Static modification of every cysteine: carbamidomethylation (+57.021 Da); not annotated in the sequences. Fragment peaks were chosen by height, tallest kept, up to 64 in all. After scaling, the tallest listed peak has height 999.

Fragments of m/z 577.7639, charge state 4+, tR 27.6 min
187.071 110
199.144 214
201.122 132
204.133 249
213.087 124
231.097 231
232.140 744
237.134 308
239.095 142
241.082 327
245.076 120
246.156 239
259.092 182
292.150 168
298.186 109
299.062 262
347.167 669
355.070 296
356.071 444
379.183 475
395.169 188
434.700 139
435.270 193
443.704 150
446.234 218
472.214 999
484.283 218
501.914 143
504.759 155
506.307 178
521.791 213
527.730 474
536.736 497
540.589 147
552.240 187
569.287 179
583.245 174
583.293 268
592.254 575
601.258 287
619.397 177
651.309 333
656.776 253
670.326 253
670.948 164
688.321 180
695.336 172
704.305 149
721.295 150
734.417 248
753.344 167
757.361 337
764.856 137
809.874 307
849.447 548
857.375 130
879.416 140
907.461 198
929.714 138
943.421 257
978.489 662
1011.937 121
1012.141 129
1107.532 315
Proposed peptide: VVVHALDDEEEEGESSHVN[Deamidated]GR (confidence 99%)
Modifications: deamidation on N19; Theoretical neutral mass: 2307.0251 Da; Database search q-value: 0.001; Source protein: V-type proton ATPase subunit a (CTHT_0006730, G0RYH7); Position in protein: 693-713; Protein's organism: Chaetomium thermophilum; Neutral mass: 2307.026 Da; Residues the ladder does not order: G20-R21
Labelled peaks: 187.071 (int EG); 199.144 (b2); 231.097 (int EE-CO); 232.140 (y2); 237.134 (int VH); 241.082 (int EE-H2O); 245.076 (int DE); 259.092 (int EE); 292.150 (y5 2+); 347.167 (y3); 379.183 (y7 2+); 434.700 (y8-H2O 2+); 435.270 (b4); 443.704 (y8 2+); 446.234 (y4); 472.214 (y9 2+); 506.307 (b5); 527.730 (y10-H2O 2+); 536.736 (y10 2+); 583.293 (y5); 592.254 (y11-H2O 2+); 601.258 (y11 2+); 619.397 (b6); 656.776 (y12-H2O 2+); 670.326 (y6); 670.948 (y18 3+); 721.295 (y13-H2O 2+); 734.417 (b7); 757.361 (y7); 849.447 (b8); 943.421 (y9); 978.489 (b9); 1107.532 (b10)

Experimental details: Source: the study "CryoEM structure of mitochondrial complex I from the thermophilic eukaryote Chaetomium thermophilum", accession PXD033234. organism=Thermochaetoides thermophila. Sample details: material: purified mitochondrial complex I. The peptides come from proteins digested with trypsin. Setup: Orbitrap Fusion Lumos, HCD.